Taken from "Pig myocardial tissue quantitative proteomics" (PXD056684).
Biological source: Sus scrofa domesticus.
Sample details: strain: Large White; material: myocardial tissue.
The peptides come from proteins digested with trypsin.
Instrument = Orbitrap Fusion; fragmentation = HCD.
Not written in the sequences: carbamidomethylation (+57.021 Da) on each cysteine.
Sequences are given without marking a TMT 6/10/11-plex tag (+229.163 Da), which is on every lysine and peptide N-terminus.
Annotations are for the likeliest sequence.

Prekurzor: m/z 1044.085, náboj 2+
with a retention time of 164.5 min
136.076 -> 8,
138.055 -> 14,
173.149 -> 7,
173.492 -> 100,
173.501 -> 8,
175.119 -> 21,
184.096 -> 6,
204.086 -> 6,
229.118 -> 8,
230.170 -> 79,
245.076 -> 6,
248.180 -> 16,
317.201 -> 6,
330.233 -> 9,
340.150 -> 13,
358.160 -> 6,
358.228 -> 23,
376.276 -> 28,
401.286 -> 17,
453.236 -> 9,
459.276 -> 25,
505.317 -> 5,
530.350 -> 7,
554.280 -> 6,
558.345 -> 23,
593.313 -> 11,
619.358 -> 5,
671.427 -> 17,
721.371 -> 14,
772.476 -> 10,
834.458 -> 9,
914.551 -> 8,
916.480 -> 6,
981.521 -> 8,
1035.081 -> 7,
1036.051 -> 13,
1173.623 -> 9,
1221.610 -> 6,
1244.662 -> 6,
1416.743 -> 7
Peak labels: 175.119 (y1 +R) | 401.286 (y3 +LL) | 916.480 (y9) | 1173.623 (y12 +GSI) | 1244.662 (y13 +A) | 1416.743 (y15 +TA) | 358.228 (b1 +Q) | 459.276 (b2 +T) | 558.345 (b3 +V) | 671.427 (b4 +L) | 772.476 (b5 +T) | 914.551 (b7 +AA) | 330.233 (a1) | 530.350 (a3) | 1035.081 (p-H2O++) | 230.170 (cleaved tag)
Hits:
  QTVLTAAGSIGQASGDLLR 0.99
PTMs: only the fixed ones
Monoisotopic mass: 2086.1585 Da
Bond coverage: 10 of 18
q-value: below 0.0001